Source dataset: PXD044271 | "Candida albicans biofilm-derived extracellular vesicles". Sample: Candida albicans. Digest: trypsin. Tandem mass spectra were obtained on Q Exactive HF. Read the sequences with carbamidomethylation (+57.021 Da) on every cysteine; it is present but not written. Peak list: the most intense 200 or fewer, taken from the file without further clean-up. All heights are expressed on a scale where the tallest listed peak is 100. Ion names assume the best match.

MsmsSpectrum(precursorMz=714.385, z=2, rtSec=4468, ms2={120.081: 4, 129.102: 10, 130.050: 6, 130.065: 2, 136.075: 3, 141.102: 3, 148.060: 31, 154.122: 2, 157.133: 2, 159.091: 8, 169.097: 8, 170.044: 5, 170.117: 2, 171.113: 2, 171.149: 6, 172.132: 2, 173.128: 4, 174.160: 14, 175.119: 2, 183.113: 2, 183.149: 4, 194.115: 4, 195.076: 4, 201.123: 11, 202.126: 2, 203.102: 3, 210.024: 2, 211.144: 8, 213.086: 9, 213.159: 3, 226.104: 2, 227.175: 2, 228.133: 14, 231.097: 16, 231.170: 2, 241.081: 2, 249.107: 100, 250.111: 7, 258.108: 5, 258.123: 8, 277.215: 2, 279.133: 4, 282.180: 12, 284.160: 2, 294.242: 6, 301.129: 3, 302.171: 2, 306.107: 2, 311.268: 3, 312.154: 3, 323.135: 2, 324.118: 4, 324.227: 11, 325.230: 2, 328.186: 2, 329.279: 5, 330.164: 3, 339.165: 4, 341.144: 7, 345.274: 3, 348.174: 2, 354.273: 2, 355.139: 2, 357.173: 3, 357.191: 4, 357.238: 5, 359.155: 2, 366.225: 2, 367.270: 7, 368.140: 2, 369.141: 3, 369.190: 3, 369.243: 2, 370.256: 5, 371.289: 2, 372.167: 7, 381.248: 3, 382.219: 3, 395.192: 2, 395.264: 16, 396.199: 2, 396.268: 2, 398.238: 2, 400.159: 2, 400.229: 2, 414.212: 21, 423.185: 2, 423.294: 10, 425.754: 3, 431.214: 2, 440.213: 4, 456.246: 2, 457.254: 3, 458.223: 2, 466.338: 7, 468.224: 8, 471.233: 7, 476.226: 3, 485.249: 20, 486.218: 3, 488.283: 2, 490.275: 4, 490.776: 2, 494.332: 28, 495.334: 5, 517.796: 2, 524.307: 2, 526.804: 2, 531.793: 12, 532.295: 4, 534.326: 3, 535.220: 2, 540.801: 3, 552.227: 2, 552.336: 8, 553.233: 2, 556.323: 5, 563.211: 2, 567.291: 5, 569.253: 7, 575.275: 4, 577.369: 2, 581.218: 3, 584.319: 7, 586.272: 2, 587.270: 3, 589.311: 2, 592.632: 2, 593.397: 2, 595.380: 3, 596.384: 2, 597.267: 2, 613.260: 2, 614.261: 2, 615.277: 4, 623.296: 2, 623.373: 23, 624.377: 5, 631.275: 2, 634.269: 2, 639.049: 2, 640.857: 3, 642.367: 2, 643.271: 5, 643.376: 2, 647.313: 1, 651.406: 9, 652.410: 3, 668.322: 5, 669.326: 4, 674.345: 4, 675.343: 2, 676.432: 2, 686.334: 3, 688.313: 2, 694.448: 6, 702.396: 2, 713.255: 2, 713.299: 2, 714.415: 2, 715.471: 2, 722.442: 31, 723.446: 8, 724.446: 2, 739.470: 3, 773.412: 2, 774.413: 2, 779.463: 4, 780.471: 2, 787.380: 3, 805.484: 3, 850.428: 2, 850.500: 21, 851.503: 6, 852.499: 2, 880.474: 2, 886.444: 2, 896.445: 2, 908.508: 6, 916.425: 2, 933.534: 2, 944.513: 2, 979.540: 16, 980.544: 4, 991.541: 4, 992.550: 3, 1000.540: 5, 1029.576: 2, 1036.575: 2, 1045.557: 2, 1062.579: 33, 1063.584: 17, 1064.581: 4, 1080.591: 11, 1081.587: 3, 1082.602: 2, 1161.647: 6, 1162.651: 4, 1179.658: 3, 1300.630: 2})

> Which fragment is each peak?
148.060 y1 +E | 249.107 y2 +T | 348.174 y3 +V | 169.097 b2 +AP | 282.180 b3 +L | 395.264 b4 +L | 494.332 b5 +V | 623.373 b6 +E | 722.442 b7 +V | 850.500 b8 +Q | 979.540 b9 +E | 1080.591 b10 +T | 1179.658 b11 +V | 130.050 y1-H2O | 231.097 y2-H2O | 330.164 y3-H2O | 431.214 y4-H2O | 688.313 y6-H2O | 787.380 y7-H2O | 916.425 y8-H2O | 1062.579 b10-H2O | 1161.647 b11-H2O | 141.102 a2 | 367.270 a4 | 466.338 a5 | 595.380 a6 | 694.448 a7 | 173.128 internal TV-CO | 183.113 internal TV-H2O | 183.149 internal PL-CO | 201.123 internal TV | 211.144 internal PL | 213.159 internal LV | 227.175 internal LL | 228.133 internal VQ | 258.108 internal QE | 284.160 internal TVT-H2O | 302.171 internal TVT | 324.227 internal PLL | 328.186 internal VEV | 339.165 internal EVQ-H2O | 341.144 internal QET-H2O | 357.173 internal EVQ | 359.155 internal QET | 423.294 internal PLLV | 456.246 internal VEVQ | 458.223 internal VQET | 486.218 internal EVQE | 552.336 internal PLLVE | 651.406 internal PLLVEV | 202.126 internal TV 13C | 250.111 y2 13C | 325.230 internal PLL 13C | 396.268 b4 13C | 495.334 b5 13C | 596.384 a6 13C | 624.377 b6 13C | 652.410 internal PLLVEV 13C | 723.446 b7 13C | 724.446 b7 13C2 | 851.503 b8 13C | 852.499 b8 13C2 | 980.544 b9 13C | 1063.584 b10-H2O 13C | 1064.581 b10-H2O 13C2 | 1081.587 b10 13C | 1162.651 b11-H2O 13C

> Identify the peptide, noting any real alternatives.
{"APLLVEVQETVTE": 0.98}

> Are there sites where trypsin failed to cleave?
Count: 0.